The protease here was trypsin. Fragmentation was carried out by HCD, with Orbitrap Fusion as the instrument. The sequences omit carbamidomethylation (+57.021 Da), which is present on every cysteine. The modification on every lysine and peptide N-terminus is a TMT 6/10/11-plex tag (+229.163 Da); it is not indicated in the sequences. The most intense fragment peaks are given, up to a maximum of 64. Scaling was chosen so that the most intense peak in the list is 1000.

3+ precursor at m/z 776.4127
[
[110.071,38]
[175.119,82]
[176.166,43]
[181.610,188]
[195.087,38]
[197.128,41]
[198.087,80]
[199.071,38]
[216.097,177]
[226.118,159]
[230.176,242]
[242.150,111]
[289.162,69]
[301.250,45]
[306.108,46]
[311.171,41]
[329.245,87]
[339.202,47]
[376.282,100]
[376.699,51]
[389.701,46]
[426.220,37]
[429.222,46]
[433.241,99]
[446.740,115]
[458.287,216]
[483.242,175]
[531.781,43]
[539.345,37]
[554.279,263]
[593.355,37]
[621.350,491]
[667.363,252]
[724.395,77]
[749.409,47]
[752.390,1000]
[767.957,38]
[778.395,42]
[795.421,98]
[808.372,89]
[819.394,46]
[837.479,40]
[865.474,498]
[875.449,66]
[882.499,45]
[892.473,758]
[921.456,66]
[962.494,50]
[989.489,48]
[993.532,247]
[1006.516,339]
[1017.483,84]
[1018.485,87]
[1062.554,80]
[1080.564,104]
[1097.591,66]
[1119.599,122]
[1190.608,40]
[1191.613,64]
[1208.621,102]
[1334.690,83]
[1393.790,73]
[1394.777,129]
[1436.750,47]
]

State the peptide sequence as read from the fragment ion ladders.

The precursor at m/z 776.4127 with charge 3+ has a neutral mass of 2326.216 Da.

In the y series, reading runs from the C-terminus and begins at water plus a proton (19.018):
y1 175.119: +156.101 = R
y ion 289.162: +114.043 = tentatively N, or G + G
y ion 426.220: +137.058 = H
y ion 483.242: +57.022 = G
y ion 554.279: +71.037 = A
y ion 667.363: +113.084 = L/I
y ion 795.421: +128.058 = Q
y ion 892.473: +97.052 = P
y ion 1006.516: +114.043 = N
y ion 1119.599: +113.083 = L/I
y ion 1334.690: +215.091 = possibly N + T, or Q + S (order not shown)
Step from the last y ion to MH+: 992.53 = a gap of unknown composition

In the b series, reading runs from the N-terminus and begins at a proton (1.007):
b ion 621.350: +620.343 = a gap of unknown composition
b ion 752.390: +131.040 = M
b ion 865.474: +113.084 = L/I
b ion 993.532: +128.058 = Q
b ion 1080.564: +87.032 = S
b ion 1208.621: +128.057 = Q

That gives [620.343]MLQSQLNPQLAGH[114.043]R; these steps do not settle the rest. I and L are not distinguished.

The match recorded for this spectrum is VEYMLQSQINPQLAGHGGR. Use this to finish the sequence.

620.343 Da is (tmt)-VEY, whose residues add up to 620.337.
114.043 Da is GG, whose residues add up to 114.043.
Peptide mass: 2326.205 Da (calculated).

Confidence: 99%
Peaks accounted for: 752.39 = b(4), 892.47 = y(9), 865.47 = b(5), 621.35 = b(3), 1006.52 = y(10), 554.28 = y(6), 667.36 = y(7), 993.53 = b(6), 216.10 = int(QS), 483.24 = y(5), 226.12 = int(PQ), 1119.60 = y(11), 446.74 = y(9)^2, 242.15 = int(LQ), 1080.56 = b(7), 1208.62 = b(8), 795.42 = y(8), 1334.69 = y(13), 175.12 = y(1), 1062.55 = b(7)-H2O, 198.09 = int(QS-H2O), 289.16 = y(3), 875.45 = y(9)-NH3, 989.49 = y(10)-NH3, 339.20 = int(PQL), 389.70 = y(8)-NH3^2, 778.40 = y(8)-NH3, 1190.61 = b(8)-H2O, 837.48 = a(5), 195.09 = int(GH), 110.07 = Imm-H, 593.36 = a(3), 426.22 = y(4)